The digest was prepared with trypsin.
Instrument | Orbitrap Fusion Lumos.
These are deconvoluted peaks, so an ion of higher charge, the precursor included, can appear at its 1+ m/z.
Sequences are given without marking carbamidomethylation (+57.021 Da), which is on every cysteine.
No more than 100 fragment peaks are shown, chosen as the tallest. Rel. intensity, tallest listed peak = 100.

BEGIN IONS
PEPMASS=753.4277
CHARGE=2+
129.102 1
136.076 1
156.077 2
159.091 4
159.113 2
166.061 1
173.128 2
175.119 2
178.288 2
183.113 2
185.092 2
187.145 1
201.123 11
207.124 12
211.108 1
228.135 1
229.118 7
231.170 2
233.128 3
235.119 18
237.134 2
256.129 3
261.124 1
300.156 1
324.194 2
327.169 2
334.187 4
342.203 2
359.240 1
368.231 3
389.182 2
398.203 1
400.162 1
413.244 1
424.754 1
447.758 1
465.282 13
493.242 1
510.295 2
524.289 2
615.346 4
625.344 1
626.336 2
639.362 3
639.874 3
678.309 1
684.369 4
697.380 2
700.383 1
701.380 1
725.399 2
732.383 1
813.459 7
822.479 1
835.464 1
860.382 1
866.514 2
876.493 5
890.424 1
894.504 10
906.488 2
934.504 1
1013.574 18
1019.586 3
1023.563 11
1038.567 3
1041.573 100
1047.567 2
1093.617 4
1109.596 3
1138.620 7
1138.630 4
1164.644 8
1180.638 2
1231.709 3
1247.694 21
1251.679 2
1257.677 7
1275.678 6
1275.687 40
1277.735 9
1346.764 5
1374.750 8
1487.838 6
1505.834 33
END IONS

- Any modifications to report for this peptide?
  No modifications to list.

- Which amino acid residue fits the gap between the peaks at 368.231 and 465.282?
  Measured gap 97.051 versus residue mass 97.053: a match to proline (P).

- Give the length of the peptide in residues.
  Residue count: 13.

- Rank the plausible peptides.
  1) EVLADRPLFPHVL, secure, 99%

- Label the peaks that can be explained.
  m/z 201.123: a(2)
m/z 207.124: internal PH-CO
m/z 211.108: b(2)-H2O
m/z 229.118: b(2)
m/z 231.170: y(2)
m/z 235.119: internal PH
m/z 237.134: internal HV
m/z 300.156: internal LAD
m/z 324.194: b(3)-H2O
m/z 334.187: internal PHV
m/z 342.203: b(3)
m/z 368.231: y(3)
m/z 413.244: b(4)
m/z 447.758: b(8)++
m/z 465.282: y(4)
m/z 684.369: b(6)
m/z 822.479: y(7)
m/z 866.514: a(8)
m/z 876.493: b(8)-H2O
m/z 894.504: b(8)
m/z 1013.574: a(9)
m/z 1023.563: b(9)-H2O
m/z 1041.573: b(9)
m/z 1093.617: y(9)
m/z 1138.630: b(10)
m/z 1164.644: y(10)
m/z 1247.694: a(11)
m/z 1257.677: b(11)-H2O
m/z 1275.687: b(11)
m/z 1277.735: y(11)
m/z 1346.764: a(12)
m/z 1374.750: b(12)